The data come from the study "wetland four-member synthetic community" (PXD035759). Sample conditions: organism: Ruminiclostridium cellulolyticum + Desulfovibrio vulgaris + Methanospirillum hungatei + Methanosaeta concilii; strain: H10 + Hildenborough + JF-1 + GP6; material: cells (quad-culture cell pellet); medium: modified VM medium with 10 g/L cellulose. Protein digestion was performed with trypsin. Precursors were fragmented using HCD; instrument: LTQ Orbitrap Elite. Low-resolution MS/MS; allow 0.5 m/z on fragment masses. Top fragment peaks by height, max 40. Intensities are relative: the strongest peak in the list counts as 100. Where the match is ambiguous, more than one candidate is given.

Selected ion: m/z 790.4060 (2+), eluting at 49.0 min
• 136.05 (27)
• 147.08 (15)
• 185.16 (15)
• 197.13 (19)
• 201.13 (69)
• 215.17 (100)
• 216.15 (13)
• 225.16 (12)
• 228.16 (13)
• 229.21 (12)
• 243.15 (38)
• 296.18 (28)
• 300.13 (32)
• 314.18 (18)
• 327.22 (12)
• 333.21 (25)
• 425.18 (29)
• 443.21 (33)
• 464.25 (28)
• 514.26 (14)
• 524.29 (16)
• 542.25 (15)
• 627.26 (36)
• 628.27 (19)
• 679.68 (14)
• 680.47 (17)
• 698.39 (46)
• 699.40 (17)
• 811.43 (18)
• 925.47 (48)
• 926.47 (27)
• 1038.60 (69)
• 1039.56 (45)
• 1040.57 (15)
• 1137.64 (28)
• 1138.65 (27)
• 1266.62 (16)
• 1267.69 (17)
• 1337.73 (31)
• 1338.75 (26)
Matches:
#1 EIAEVINLAYMGEK, 99%
Precursor error: +0.7 ppm; Share of listed intensity explained: 75%; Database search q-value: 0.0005; Species: Ruminiclostridium cellulolyticum; Residues whose order the peaks leave open: E1-I2, G12-E13
Labelled peaks: 147.08 (y1 +K), 333.21 (y3 +GE), 464.25 (y4 +M), 627.26 (y5 +Y), 698.39 (y6 +A), 811.43 (y7 +L), 925.47 (y8 +N), 1038.60 (y9 +I), 1137.64 (y10 +V), 1266.62 (y11 +E), 1337.73 (y12 +A), 243.15 (b2 +EI), 314.18 (b3 +A), 443.21 (b4 +E), 542.25 (b5 +V), 225.16 (b2-H2O), 296.18 (b3-H2O), 425.18 (b4-H2O), 524.29 (b5-H2O), 215.17 (a2), 514.26 (a5), 136.05 (imm Y), 628.27 (y5 isotope), 699.40 (y6 isotope), 926.47 (y8 isotope), 1039.56 (y9 isotope), 1338.75 (y12 isotope)